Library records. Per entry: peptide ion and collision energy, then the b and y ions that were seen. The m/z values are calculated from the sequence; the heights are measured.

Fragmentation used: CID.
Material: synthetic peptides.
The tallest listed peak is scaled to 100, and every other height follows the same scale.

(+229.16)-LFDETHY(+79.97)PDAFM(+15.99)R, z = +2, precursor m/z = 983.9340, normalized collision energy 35
322.154	3	y2
343.254	11	b1
376.673	31	y6²⁺
469.223	2	y3
490.323	12	b2
498.188	2	y7²⁺
540.260	53	y4
605.350	100	b3
608.268	3	b7²⁺
617.242	2	y9²⁺
655.287	4	y5
656.794	4	b8²⁺
681.763	5	y10²⁺
714.308	2	b9²⁺
734.392	30	b4
739.276	6	y11²⁺
749.826	4	b10²⁺
752.340	33	y6
812.811	8	y12²⁺
823.360	12	b11²⁺
835.440	17	b5
896.878	17	b12²⁺
972.499	27	b6
995.369	6	y7
1132.428	8	y8
1215.528	39	b7
1233.476	16	y9
1312.581	5	b8
1362.518	20	y10
1427.608	47	b9
1477.545	4	y11
1498.645	3	b10
1624.614	3	y12
1645.714	5	b11
1792.749	6	b12

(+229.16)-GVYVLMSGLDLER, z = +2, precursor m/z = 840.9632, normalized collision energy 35
287.192	22	b1
304.162	2	y2
386.260	40	b2
417.246	88	y3
460.729	2	y8²⁺
532.273	8	y4
549.323	68	b3
645.357	4	y5
648.392	93	b4
702.378	19	y6
761.476	87	b5
789.410	42	y7
892.516	47	b6
920.451	50	y8
979.548	24	b7
1033.535	71	y9
1036.570	17	b8
1132.603	41	y10
1149.654	18	b9
1264.681	100	b10
1295.666	61	y11
1377.765	10	b11
1394.735	10	y12
1506.807	32	b12

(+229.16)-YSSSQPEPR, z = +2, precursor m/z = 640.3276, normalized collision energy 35
272.172	61	y2
393.234	9	b1
480.266	6	b2
498.267	11	y4
567.298	5	b3
626.326	14	y5
654.330	3	b4
713.358	4	y6
782.388	31	b5
800.390	7	y7
879.441	2	b6
887.422	14	y8
1008.484	100	b7
1105.536	3	b8

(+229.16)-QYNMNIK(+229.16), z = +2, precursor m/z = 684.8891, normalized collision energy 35
358.229	42	b1
376.276	45	y1
489.360	19	y2
521.292	21	b2
603.403	27	y3
635.335	100	b3
734.443	26	y4
766.376	16	b4
848.486	39	y5
880.418	34	b5
993.503	34	b6
1011.549	80	y6

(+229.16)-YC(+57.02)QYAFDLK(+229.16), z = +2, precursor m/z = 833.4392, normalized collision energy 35
376.276	14	y1
393.234	9	b1
489.360	93	y2
553.264	7	b2
604.387	11	y3
681.323	12	b3
751.455	12	y4
822.492	10	y5
844.386	10	b4
915.423	14	b5
985.556	10	y6
1062.492	8	b6
1113.614	4	y7
1177.519	100	b7
1273.645	13	y8
1290.603	8	b8

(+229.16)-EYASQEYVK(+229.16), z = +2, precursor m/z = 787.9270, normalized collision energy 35
359.213	65	b1
376.276	95	y1
475.344	42	y2
522.276	70	b2
593.313	70	b3
608.824	1	y8²⁺
638.407	100	y3
680.345	35	b4
767.450	49	y4
808.404	34	b5
895.509	31	y5
937.446	99	b6
982.541	90	y6
1053.578	70	y7
1100.510	75	b7
1199.578	83	b8
1216.641	87	y8

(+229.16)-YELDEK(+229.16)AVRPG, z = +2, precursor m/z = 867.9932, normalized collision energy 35
329.193	4	y3
393.234	8	b1
428.262	4	y4
428.782	1	y6²⁺
493.303	19	y7²⁺
499.299	4	y5
522.276	23	b2
550.817	4	y8²⁺
607.359	12	y9²⁺
618.847	6	b6²⁺
635.360	6	b3
654.366	12	b7²⁺
671.880	4	y10²⁺
703.900	17	b8²⁺
750.387	94	b4
781.951	100	b9²⁺
830.477	12	b10²⁺
856.557	20	y6
879.430	9	b5
985.599	78	y7
1100.626	10	y8
1213.710	13	y9
1236.688	5	b6
1307.725	4	b7
1342.753	10	y10
1406.793	8	b8
1562.894	5	b9

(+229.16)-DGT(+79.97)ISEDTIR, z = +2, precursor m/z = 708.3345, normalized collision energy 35
288.203	2	y2
345.197	23	b1
389.251	47	y3
402.219	3	b2
504.278	25	y4
536.240	2	y9²⁺
583.233	10	b3
633.320	13	y5
696.317	10	b4
720.352	44	y6
783.349	4	b5
833.436	100	y7
912.391	13	b6
1027.418	35	b7
1071.472	9	y9
1128.466	2	b8
1241.550	3	b9

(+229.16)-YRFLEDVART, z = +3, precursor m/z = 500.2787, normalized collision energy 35
275.171	6	b2²⁺
345.674	6	y6²⁺
347.204	6	y3
405.247	3	b4²⁺
446.272	35	y4
469.768	15	b5²⁺
527.282	100	b6²⁺
561.299	12	y5
576.816	12	b7²⁺
612.335	21	b8²⁺
690.342	9	y6

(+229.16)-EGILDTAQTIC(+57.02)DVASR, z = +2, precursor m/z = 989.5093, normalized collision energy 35
333.188	2	y3
359.213	10	b1
416.234	15	b2
432.257	30	y4
529.318	27	b3
547.283	4	y5
642.402	18	b4
707.314	11	y6
757.429	100	b5
820.398	8	y7
858.477	14	b6
921.446	14	y8
929.514	15	b7
1049.504	10	y9
1057.573	14	b8
1120.542	14	y10
1158.620	9	b9
1221.589	88	y11
1271.704	9	b10
1336.616	26	y12
1431.735	5	b11
1449.700	27	y13
1546.762	31	b12
1562.784	3	y14
1619.806	17	y15
1645.830	5	b13
1716.868	3	b14
1803.900	5	b15

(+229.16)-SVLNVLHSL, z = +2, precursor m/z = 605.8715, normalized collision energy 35
356.193	19	y3
416.271	2	b2
469.277	4	y4
496.808	100	b7²⁺
529.355	2	b3
540.324	93	b8²⁺
568.345	2	y5
643.398	9	b4
742.466	28	b5
855.550	97	b6
992.609	1	b7

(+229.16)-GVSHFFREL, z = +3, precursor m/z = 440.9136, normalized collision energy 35
282.661	13	y4²⁺
287.192	4	b1
305.679	85	b4²⁺
356.195	11	y5²⁺
379.213	30	b5²⁺
386.260	18	b2
417.246	9	y3
424.724	22	y6²⁺
452.748	3	b6²⁺
468.240	3	y7²⁺
473.292	70	b3
530.798	1	b7²⁺
564.314	87	y4
595.319	6	b8²⁺
610.351	33	b4
711.382	100	y5

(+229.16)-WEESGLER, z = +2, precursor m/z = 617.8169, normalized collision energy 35
175.119	8	y1
304.162	2	y2
416.250	27	b1
417.246	9	y3
474.267	8	y4
545.292	58	b2
561.299	100	y5
674.335	84	b3
690.342	47	y6
761.367	18	b4
818.388	53	b5
819.384	69	y7
931.472	57	b6
1060.515	84	b7

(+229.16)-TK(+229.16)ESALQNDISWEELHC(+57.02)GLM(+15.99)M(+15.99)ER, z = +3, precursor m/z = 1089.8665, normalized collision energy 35
723.404	100	b9²⁺
768.338	9	y6
779.946	45	b10²⁺
817.518	9	b3
823.462	36	b11²⁺
911.900	9	y14²⁺
916.501	9	b12²⁺
928.369	27	y7
975.588	9	b5
981.023	45	b13²⁺
1026.435	55	y16²⁺
1045.544	82	b14²⁺
1065.427	27	y8
1102.086	45	b15²⁺
1170.615	55	b16²⁺
1178.511	9	y9
1250.631	18	b17²⁺
1307.554	9	y10
1335.683	9	b19²⁺
1409.201	9	b20²⁺
1436.597	9	y11
1445.800	36	b9
1547.240	18	b22²⁺
1558.884	18	b10
1645.916	9	b11